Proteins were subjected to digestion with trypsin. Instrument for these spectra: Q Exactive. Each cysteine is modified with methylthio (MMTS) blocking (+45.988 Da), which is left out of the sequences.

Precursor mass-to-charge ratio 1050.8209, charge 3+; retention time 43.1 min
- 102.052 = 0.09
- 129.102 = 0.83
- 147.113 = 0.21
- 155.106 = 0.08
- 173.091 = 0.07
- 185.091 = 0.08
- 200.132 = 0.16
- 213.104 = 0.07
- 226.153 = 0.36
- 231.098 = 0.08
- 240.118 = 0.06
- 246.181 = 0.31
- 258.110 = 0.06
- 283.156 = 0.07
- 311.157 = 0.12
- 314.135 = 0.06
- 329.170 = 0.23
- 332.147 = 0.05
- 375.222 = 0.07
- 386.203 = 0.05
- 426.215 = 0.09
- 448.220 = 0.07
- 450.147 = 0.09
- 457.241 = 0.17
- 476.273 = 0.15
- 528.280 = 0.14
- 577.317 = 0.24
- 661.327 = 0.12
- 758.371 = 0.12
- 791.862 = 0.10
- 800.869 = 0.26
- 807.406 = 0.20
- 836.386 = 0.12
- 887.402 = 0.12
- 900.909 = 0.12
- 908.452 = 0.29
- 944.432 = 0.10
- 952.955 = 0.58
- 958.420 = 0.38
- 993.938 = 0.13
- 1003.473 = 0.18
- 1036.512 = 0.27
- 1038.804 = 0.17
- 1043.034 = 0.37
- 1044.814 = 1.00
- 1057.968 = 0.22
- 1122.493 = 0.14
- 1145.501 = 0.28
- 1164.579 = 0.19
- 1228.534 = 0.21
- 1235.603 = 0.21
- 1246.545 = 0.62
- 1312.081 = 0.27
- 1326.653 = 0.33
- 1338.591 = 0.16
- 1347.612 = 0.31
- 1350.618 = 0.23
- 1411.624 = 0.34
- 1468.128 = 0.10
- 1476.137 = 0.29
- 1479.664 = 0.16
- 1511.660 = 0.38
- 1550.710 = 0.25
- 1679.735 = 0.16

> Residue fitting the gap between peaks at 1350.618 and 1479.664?
That is a gap of 129.046, so it matches glutamate (E) (residue mass 129.043).

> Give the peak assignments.
* 147.113 = y1 +K
* 246.181 = y2 +V
* 375.222 = y3 +E
* 476.273 = y4 +T
* 577.317 = y5 +T
* 807.406 = y7 +TE
* 908.452 = y8 +T
* 1036.512 = y9 +Q
* 1164.579 = y10 +Q
* 1235.603 = y11 +A
* 1350.618 = y12 +D
* 1479.664 = y13 +E
* 1550.710 = y14 +A
* 1679.735 = y15 +E
* 952.955 = y17²⁺ +PK
* 1003.473 = y18²⁺ +T
* 1312.081 = y23²⁺
* 1347.612 = y24²⁺ +A
* 1411.624 = y26²⁺ +GA
* 1476.137 = y27²⁺ +E
* 1511.660 = y28²⁺ +A
* 386.203 = b4
* 457.241 = b5 +A
* 528.280 = b6 +A
* 758.371 = b8 +TE
* 887.402 = b9 +E
* 1145.501 = b11 +EE
* 1246.545 = b12 +T
* 800.869 = b15²⁺ +PKE
* 836.386 = b16²⁺ +A
* 900.909 = b17²⁺ +E
* 958.420 = b18²⁺ +D
* 993.938 = b19²⁺ +A
* 1057.968 = b20²⁺ +Q
* 129.102 = y1-H2O
* 944.432 = y17-NH3²⁺
* 1338.591 = y24-H2O²⁺
* 185.091 = b4-NH3²⁺
* 1228.534 = b12-H2O
* 791.862 = b15-H2O²⁺
* 1044.814 = prec-H2O³⁺
* 173.091 = internal-AT
* 226.153 = internal-PK
* 231.098 = internal-TE
* 314.135 = internal-TTE-H2O
* 332.147 = internal-TTE

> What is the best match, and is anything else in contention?
KAEGAATEEEETPKEAEDAQQTTETTEVK
Probability: 99%

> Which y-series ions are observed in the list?
y1, y2, y3, y4, y5, y7, y8, y9, y10, y11, y12, y13, y14, y15, y17, y18, y23, y24, y26, y27 and y28.

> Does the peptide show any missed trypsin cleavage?
2: after K1 and K14.

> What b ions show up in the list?
b4, b5, b6, b8, b9, b11, b12, b15, b16, b17, b18, b19 and b20.